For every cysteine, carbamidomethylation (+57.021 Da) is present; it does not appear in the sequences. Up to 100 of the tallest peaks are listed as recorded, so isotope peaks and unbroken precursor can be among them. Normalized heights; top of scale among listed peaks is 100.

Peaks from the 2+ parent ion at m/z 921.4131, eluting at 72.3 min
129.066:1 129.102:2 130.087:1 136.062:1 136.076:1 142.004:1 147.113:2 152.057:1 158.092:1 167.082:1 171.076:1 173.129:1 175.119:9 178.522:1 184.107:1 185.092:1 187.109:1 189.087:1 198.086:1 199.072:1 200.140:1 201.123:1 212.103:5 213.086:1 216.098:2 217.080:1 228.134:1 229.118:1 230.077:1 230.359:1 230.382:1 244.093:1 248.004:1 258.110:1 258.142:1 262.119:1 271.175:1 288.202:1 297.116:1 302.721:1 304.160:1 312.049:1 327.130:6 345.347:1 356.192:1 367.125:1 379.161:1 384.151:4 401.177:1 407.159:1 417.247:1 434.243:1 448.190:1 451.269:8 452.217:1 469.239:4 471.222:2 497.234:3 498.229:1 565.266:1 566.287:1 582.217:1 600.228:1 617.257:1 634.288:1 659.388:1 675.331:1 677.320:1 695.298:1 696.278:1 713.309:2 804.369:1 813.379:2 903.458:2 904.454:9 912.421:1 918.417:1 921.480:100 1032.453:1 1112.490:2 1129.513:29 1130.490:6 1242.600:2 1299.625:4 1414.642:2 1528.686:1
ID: TDPNN[Deamidated]GLPNNEEELER
Assignment confidence: 0.99
Modifications: deamidation on N5; Theoretical neutral mass: 1840.8075 Da; Precursor error: +2.2 ppm; Species: Caenorhabditis elegans; Observed mass: 1840.812 Da
Peak annotations: 158.092 y1-NH3, 175.119 y1, 184.107 internal PN-CO, 185.092 internal DP-CO, 189.087 a2, 199.072 b2-H2O, 212.103 internal PN, 213.086 internal DP, 216.098 internal NE-CO, 217.080 b2, 230.077 internal NN[Deamidated], 244.093 internal NE, 304.160 y2, 327.130 internal DPN, 384.151 internal PNN[Deamidated]G, 417.247 y3, 497.234 internal PNN[Deamidated]GL, 565.266 y9(2+), 582.217 b6-H2O, 600.228 b6, 675.331 y5, 695.298 b7-H2O, 696.278 b7-NH3, 713.309 b7, 804.369 y6, 813.379 y14(2+), 912.421 prec-H2O(2+), 918.417 y7, 1032.453 y8, 1112.490 y9-NH3, 1129.513 y9, 1242.600 y10, 1299.625 y11, 1414.642 y12, 1528.686 y13

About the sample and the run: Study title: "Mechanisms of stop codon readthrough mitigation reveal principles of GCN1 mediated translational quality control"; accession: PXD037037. The study covers Caenorhabditis elegans and Homo sapiens. The proteins underwent trypsin digestion. The mass spectrometer used was Q Exactive HF, with HCD as the fragmentation method.